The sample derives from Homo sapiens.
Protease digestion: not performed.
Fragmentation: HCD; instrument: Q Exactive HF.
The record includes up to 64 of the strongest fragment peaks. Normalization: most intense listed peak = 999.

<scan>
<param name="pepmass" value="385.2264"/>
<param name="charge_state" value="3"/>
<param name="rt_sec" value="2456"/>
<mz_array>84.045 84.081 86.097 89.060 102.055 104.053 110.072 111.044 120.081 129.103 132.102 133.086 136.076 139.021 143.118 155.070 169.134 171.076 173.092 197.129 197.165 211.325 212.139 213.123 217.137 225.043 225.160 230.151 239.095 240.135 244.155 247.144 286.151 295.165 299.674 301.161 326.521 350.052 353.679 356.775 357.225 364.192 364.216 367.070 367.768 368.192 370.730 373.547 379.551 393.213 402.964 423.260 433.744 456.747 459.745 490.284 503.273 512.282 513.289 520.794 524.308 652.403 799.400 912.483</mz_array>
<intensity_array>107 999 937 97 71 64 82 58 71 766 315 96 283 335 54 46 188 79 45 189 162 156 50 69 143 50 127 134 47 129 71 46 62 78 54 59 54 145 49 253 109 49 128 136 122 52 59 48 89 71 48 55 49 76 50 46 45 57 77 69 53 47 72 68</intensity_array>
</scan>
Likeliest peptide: KLMEKTKYI [99%]
Modified residues: none; Precursor mass error: -0.3 ppm; Cleavages seen: 7 of 8; From protein: Transcription intermediary factor 1-alpha (TRIM24, O15164); Position in protein: 276-284; Protein's organism: Homo sapiens; Order not fixed by the main ion series: M3-E4
Labelled peaks: imm. K-NH3 84.081; imm. L/I 86.097; y1 132.102; imm. Y 136.076; b2-NH3 225.160; imm. E-H2O 84.045; precursor-NH3^3 379.551; y2 295.165; y8^2 513.289; y7^2 456.747; imm. E 102.055; TKY internal 393.213; y7 912.483; imm. M 104.053; y3 423.260; y4 524.308; y5 652.403; b8-NH3^2 503.273